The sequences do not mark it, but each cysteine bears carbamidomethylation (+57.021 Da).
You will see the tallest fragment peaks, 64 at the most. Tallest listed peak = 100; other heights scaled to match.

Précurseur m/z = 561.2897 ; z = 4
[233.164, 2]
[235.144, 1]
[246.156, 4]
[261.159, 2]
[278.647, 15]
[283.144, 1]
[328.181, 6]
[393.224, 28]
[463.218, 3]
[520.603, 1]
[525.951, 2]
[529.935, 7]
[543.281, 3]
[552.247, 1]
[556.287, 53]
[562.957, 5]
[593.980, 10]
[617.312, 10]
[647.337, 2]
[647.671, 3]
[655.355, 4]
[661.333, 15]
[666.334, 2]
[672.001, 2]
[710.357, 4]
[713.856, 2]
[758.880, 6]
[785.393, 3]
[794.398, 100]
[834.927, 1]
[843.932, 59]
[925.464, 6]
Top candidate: LFSDLREIGHGSFGAVYFAR 0.90
Formula: C104H152N28O28 | Monoisotopic mass: 2241.1331 Da | Error: -1.5 ppm | Share of listed intensity explained: 95% | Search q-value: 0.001 | From protein: Serine/threonine-protein kinase TAO2 (Taok2, Q6ZQ29) | Taxon: Mus musculus | Neutral mass: 2241.130 Da
Annotation:
[233.164, 2] = a2
[235.144, 1] = ?
[246.156, 4] = y2
[261.159, 2] = b2
[278.647, 15] = y4 2+
[283.144, 1] = ?
[328.181, 6] = y5 2+
[393.224, 28] = y3
[463.218, 3] = b4
[520.603, 1] = ?
[525.951, 2] = ?
[529.935, 7] = b15 3+
[543.281, 3] = ?
[552.247, 1] = ?
[556.287, 53] = y4
[562.957, 5] = b16 3+
[593.980, 10] = y16 3+
[617.312, 10] = b17 3+
[647.337, 2] = ?
[647.671, 3] = ?
[655.355, 4] = y5
[661.333, 15] = y18 3+
[666.334, 2] = b18 3+
[672.001, 2] = ?
[710.357, 4] = y19 3+
[713.856, 2] = ?
[758.880, 6] = b14 2+
[785.393, 3] = b15-H2O 2+
[794.398, 100] = b15 2+
[834.927, 1] = b16-H2O 2+
[843.932, 59] = b16 2+
[925.464, 6] = b17 2+

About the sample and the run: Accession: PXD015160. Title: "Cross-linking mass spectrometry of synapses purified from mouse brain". The sample material stems from Mus musculus. Conditions of this sample: material: hippocampal synaptosomes; treatment: DSSO cross-linking. Proteins were proteolysed with trypsin. The mass spectrometer used was LTQ Orbitrap, with CID as the fragmentation method.